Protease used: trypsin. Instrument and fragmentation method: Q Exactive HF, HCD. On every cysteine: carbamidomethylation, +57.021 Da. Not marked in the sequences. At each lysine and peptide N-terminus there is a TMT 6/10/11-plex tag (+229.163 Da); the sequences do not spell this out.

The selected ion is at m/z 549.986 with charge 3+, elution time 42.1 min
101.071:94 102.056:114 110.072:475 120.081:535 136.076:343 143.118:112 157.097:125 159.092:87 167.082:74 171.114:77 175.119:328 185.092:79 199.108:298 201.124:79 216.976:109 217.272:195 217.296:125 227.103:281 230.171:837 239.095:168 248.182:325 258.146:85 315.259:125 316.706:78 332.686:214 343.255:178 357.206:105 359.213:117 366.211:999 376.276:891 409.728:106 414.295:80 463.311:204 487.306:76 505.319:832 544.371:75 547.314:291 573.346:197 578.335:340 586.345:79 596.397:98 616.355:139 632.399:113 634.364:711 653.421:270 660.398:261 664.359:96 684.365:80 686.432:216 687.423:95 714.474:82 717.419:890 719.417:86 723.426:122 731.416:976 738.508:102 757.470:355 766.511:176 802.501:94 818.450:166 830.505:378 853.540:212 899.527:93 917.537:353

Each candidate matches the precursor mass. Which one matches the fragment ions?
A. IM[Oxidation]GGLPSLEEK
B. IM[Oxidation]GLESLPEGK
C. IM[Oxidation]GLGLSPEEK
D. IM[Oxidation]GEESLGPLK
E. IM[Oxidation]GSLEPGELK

IM[Oxidation]GLGLSPEEK, listed as C. The matched b and y ions number 6 for A, 4 for B, 13 for C, 3 for D and 3 for E.

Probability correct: 99%
Marked peaks:
366.211,y4++
731.416,y4
376.276,y1
717.419,b5
230.171,intact tag
505.319,y2
634.364,y3
830.505,b6
917.537,b7
199.108,internal-PE-CO
547.314,b3
227.103,internal-PE
653.421,b5-CH4SO
660.398,b4
853.540,b7-CH4SO
343.255,b1
766.511,b6-CH4SO
818.450,y5
616.355,y3-H2O
157.097,internal-SP-CO
315.259,a1
102.056,imm. E
632.399,a4
143.118,internal-GL-CO
409.728,y5++
357.206,y4-H2O++
596.397,b4-CH4SO
899.527,b7-H2O
258.146,internal-GLS
201.124,internal-LS
185.092,internal-SP
171.114,internal-GL
487.306,y2-H2O
167.082,internal-SP-H2O